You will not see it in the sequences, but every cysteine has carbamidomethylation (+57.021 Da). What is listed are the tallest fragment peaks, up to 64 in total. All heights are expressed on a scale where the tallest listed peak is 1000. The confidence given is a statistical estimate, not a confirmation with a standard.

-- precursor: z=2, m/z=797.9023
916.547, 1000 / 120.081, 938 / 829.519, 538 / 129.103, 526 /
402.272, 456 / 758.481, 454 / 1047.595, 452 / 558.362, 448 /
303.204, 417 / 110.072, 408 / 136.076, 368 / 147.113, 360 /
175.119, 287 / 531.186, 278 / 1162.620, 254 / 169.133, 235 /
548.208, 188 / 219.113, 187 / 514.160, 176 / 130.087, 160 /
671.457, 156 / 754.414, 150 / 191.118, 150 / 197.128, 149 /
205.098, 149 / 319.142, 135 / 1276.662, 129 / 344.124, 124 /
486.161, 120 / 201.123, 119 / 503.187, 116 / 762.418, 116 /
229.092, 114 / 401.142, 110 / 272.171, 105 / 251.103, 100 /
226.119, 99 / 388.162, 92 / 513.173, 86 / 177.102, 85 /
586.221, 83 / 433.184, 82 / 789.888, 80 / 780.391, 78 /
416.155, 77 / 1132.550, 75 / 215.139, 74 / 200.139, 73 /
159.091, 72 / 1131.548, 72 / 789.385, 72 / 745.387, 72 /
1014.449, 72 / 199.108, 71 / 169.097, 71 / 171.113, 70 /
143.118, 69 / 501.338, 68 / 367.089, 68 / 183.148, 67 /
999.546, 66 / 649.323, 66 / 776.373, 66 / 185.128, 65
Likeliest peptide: FGNNDMSASIGVVGVK
How sure: very strong
Modifications: none
Calculated mass: 1593.7821 Da
Explained intensity: 65%
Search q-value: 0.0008
Precursor neutral mass: 1593.790 Da
Peptide ends: one end was not made by the enzyme
Explained peaks:
916.547, 1000 "y10+" / 120.081, 938 "imm. F" / 829.519, 538 "y9+" / 129.103, 526 "y1-H2O+" /
402.272, 456 "y4+" / 758.481, 454 "y8+" / 1047.595, 452 "y11+" / 558.362, 448 "y6+" /
303.204, 417 "y3+" / 110.072, 408 "unknown" / 136.076, 368 "unknown" / 147.113, 360 "y1+" /
175.119, 287 "unknown" / 531.186, 278 "b5-NH3+" / 1162.620, 254 "y12+" / 169.133, 235 "unknown" /
548.208, 188 "b5+" / 219.113, 187 "unknown" / 514.160, 176 "unknown" / 130.087, 160 "y1-NH3+" /
671.457, 156 "unknown" / 754.414, 150 "unknown" / 191.118, 150 "unknown" / 197.128, 149 "unknown" /
205.098, 149 "b2+" / 319.142, 135 "b3+" / 1276.662, 129 "y13+" / 344.124, 124 "int(NND)" /
486.161, 120 "unknown" / 201.123, 119 "int(SI)" / 503.187, 116 "unknown" / 762.418, 116 "unknown" /
229.092, 114 "int(NN)" / 401.142, 110 "int(GNND)" / 272.171, 105 "unknown" / 251.103, 100 "unknown" /
226.119, 99 "unknown" / 388.162, 92 "unknown" / 513.173, 86 "unknown" / 177.102, 85 "a2+" /
586.221, 83 "unknown" / 433.184, 82 "b4+" / 789.888, 80 "p-NH3++ 13C" / 780.391, 78 "unknown" /
416.155, 77 "b4-NH3+" / 1132.550, 75 "unknown" / 215.139, 74 "unknown" / 200.139, 73 "unknown" /
159.091, 72 "unknown" / 1131.548, 72 "unknown" / 789.385, 72 "p-NH3++" / 745.387, 72 "unknown" /
1014.449, 72 "unknown" / 199.108, 71 "unknown" / 169.097, 71 "unknown" / 171.113, 70 "int(IG)" /
143.118, 69 "int(IG-CO)" / 501.338, 68 "y5+" / 367.089, 68 "unknown" / 183.148, 67 "unknown" /
999.546, 66 "unknown" / 649.323, 66 "unknown" / 776.373, 66 "unknown" / 185.128, 65 "unknown"

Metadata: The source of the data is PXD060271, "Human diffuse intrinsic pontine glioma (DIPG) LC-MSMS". Sample: Homo sapiens. Sample details: material: cells; extract: anti-Flag immunoprecipitation. enzyme=trypsin. MS instrument: Q Exactive HF | fragmentation: HCD.